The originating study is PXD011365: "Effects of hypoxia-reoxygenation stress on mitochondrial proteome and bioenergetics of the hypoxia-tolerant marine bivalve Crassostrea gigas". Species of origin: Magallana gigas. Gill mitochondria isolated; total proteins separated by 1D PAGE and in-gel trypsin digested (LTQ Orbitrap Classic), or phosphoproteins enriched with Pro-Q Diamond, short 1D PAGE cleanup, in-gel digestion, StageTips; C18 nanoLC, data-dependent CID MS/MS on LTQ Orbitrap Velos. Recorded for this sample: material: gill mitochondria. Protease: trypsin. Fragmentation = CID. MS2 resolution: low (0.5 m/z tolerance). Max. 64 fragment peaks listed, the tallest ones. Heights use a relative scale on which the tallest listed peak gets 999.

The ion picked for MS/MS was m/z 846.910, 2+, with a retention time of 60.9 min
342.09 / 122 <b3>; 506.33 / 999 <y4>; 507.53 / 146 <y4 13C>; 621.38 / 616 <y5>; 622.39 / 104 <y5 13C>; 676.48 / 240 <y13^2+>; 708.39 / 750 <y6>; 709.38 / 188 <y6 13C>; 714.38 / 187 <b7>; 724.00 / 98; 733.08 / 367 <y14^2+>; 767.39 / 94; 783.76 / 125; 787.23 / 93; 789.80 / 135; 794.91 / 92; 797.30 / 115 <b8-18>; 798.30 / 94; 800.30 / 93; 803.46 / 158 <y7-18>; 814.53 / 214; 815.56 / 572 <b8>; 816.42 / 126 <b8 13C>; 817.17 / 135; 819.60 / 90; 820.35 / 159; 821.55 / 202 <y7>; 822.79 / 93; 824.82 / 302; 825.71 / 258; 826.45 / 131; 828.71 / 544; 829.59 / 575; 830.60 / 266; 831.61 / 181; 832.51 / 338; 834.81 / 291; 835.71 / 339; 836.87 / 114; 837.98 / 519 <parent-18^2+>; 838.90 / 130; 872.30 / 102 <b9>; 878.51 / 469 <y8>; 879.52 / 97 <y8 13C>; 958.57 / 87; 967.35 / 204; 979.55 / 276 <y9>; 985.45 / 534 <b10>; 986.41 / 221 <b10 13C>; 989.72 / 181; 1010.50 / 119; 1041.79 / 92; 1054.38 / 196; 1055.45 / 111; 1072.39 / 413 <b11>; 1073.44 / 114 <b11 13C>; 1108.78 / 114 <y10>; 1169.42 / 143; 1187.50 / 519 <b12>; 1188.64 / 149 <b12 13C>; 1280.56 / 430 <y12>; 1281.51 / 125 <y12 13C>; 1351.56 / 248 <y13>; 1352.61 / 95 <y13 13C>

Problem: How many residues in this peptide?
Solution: 16 residues long.

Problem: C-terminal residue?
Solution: That is arginine (R).

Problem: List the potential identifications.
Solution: DLLAGDETGLSDPYAR
Match confidence: 99%
Other candidates: -

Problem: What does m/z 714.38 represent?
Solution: What appears at m/z 714.38 is b7, namely the first 7 residues (DLLAGDE), charge 1+.

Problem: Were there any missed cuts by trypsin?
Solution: None.